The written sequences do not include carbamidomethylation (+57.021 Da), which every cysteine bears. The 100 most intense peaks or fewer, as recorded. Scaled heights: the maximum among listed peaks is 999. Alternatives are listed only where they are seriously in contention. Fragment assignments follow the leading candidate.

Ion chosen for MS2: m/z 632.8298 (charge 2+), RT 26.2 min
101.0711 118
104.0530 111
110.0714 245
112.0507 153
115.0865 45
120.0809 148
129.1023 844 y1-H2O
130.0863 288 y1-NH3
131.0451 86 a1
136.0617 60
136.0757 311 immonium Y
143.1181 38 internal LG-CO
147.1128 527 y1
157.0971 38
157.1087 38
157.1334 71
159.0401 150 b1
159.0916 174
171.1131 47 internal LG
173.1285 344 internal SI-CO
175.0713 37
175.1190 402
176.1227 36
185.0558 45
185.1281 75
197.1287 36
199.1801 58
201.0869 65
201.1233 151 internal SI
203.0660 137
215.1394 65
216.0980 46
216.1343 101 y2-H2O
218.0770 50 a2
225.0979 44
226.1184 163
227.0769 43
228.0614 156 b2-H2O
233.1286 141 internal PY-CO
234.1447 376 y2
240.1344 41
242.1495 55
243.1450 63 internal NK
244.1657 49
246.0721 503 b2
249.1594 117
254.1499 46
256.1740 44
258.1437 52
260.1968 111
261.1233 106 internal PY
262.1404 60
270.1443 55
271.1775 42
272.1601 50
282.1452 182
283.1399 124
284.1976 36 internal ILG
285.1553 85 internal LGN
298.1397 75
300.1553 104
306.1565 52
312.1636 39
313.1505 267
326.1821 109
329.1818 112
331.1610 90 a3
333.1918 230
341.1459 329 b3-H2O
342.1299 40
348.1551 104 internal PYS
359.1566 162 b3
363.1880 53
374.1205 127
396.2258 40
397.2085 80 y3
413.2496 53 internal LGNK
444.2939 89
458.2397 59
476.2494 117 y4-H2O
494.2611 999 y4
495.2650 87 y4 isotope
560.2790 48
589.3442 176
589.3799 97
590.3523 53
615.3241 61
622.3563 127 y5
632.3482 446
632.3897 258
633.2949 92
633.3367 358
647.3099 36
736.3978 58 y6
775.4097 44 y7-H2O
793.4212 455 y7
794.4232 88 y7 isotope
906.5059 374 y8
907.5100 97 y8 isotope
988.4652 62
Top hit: [+43.0058]-DSILGNKPYSK, probability 99%
Explained intensity: 54%
Bond coverage: 10 of 10
Observed mass: 1263.645 Da
Stretches of unproven order: none

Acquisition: Biological source: Homo sapiens. Sample details: clinical group: histologically normal; time: adult; material: monocytes; extract: basic reversed-phase peptide fractionation; method: basic reversed-phase fractionation, LTQ Orbitrap Velos; fraction: 15. Fragmentation | HCD.